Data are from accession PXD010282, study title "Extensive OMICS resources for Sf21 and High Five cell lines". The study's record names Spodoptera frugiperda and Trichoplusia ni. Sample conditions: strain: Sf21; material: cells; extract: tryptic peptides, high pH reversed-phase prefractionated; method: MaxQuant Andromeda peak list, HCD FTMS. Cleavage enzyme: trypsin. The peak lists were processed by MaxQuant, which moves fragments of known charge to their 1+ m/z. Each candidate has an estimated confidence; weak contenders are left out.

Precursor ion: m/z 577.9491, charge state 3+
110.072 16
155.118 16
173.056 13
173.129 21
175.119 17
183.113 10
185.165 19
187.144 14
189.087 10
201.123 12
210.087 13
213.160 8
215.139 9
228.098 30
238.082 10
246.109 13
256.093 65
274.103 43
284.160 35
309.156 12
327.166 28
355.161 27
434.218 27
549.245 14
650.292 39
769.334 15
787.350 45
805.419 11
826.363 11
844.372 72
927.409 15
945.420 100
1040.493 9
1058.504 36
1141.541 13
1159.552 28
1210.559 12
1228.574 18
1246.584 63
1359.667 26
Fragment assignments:
* 175.119 = y1 +R
* 434.218 = y3 +C[Carbamidomethyl]V
* 549.245 = y4 +D
* 650.292 = y5 +T
* 787.350 = y6 +H
* 844.372 = y7 +G
* 945.420 = y8 +T
* 1058.504 = y9 +L
* 1159.552 = y10 +T
* 1246.584 = y11 +S
* 1359.667 = y12 +I
* 173.056 = b2 +DG
* 274.103 = b3 +T
* 769.334 = y6-H2O
* 826.363 = y7-H2O
* 927.409 = y8-H2O
* 1040.493 = y9-H2O
* 1141.541 = y10-H2O
* 1228.574 = y11-H2O
* 256.093 = b3-H2O
* 355.161 = b4-H2O
* 246.109 = a3
* 173.129 = int TV-CO
* 183.113 = int TV-H2O
* 185.165 = int VI-CO
* 187.144 = int TL-CO
* 189.087 = int ST
* 201.123 = int TV
* 213.160 = int VI
* 215.139 = int TL
* 110.072 = imm(H)
Peptide call: DGTVISTLTGHTDC[Carbamidomethyl]VR [near certain]
Elemental formula: C70H118N22O27S
Share of listed intensity explained: 83%
Measured neutral mass: 1730.825 Da
Stretches of unproven order: D1-G2, C14-V15